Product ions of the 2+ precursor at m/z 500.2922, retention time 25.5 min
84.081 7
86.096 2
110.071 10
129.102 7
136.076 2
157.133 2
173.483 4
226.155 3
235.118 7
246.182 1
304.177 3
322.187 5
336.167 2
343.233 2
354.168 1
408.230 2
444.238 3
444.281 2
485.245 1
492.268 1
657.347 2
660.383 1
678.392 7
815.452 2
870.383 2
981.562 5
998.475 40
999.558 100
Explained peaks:
246.18: y2 +KV
343.23: y3 +P
444.28: y4 +T
678.39: y6 +PH
815.45: y7 +H
408.23: y7²⁺
322.19: b3 +ALH
657.35: b6 +PHT
660.38: y6-H2O
304.18: b3-H2O
157.13: a2
84.08: immonium K-NH3
86.10: immonium L/I
110.07: immonium H
Best candidate: ALHPHTPKV
Estimated confidence: very high, 99%
Elemental formula: C46H74N14O11; Intensity explained: 21%; Backbone bonds with an ion: 5 of 8; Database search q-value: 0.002; From protein: TELO2-interacting protein 1 homolog (TTI1, O43156); Residues: 710-718; Organism: Homo sapiens; Observed mass: 998.570 Da; Order not fixed by the main ion series: A1-L2, P4-H5, K8-V9

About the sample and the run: Origin (species): Homo sapiens. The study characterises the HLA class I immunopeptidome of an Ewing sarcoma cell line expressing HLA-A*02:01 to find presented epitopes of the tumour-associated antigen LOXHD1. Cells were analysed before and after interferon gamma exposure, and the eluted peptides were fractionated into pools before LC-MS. Sample details: run type: fraction series; strain: SK-N-MC expressing HLA-A*02:01; material: cells; health: Ewing sarcoma; treatment: untreated; extract: HLA class I peptides (bb7.2 immunoprecipitation); fraction: 3. Note that the peptides were measured with no protease digestion. Recorded on Orbitrap Fusion.